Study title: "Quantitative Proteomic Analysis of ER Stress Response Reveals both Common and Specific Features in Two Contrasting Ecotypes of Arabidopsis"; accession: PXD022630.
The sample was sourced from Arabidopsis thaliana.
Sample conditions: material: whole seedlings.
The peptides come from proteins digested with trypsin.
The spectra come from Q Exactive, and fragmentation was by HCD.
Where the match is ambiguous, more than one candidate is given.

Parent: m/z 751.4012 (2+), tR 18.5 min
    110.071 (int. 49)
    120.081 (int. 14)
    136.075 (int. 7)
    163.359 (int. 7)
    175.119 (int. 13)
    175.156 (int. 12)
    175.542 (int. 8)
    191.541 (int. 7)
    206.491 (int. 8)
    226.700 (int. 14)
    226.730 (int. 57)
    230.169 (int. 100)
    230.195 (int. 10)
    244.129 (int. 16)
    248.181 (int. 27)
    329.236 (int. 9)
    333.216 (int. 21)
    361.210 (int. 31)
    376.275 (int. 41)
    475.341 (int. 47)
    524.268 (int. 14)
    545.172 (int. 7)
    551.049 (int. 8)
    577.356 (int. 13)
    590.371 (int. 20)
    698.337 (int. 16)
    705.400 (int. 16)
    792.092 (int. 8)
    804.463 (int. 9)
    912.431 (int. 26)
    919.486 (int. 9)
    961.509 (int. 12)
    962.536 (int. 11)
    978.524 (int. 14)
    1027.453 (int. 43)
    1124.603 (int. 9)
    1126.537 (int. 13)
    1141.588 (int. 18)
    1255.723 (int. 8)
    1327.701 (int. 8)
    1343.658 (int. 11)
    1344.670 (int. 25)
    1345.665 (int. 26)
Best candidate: [TMT6plex]-MYSSVDDVK[TMT6plex] (firm, 99%)
Modified residues: a TMT 6/10/11-plex tag on the N-terminus and a TMT 6/10/11-plex tag on K9
Elemental formula: C60[13C]8H110N12[15N]2O21S
Calculated mass: 1500.7900 Da
Explained intensity: 53%
Bond coverage: 7 of 8
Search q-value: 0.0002
Order not fixed by the main ion series: none
Labelled peaks:
* 136.08 = immonium Y
* 230.17 = intact tag
* 333.22 = a1
* 361.21 = b1
* 376.28 = y1
* 475.34 = y2
* 524.27 = b2
* 590.37 = y3
* 698.34 = b4
* 705.40 = y4
* 804.46 = y5
* 912.43 = b6
* 961.51 = y7-NH3
* 978.52 = y7
* 1027.45 = b7
* 1126.54 = b8
* 1141.59 = y8